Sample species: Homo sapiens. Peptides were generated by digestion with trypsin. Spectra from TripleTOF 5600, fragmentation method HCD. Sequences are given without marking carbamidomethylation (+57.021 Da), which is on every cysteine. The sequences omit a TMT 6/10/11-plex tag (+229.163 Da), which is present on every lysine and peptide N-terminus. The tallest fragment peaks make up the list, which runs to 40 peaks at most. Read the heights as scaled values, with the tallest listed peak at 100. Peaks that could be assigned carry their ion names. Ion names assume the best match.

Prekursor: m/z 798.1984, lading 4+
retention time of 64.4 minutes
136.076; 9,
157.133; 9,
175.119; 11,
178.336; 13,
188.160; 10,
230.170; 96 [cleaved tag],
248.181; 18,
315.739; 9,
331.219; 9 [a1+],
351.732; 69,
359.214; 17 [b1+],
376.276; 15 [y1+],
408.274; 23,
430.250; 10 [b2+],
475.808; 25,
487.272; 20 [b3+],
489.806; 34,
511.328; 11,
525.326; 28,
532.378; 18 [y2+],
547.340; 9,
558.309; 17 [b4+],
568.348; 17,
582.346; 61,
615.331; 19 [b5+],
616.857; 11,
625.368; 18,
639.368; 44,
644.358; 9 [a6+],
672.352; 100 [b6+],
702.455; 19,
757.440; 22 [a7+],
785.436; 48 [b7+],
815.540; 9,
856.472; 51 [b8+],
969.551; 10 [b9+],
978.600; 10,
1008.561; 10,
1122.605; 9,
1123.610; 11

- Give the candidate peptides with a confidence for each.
  EAGAGGLAIAVEGPSKAEISFEDRK
Assignment confidence: 99%
Alternatives: -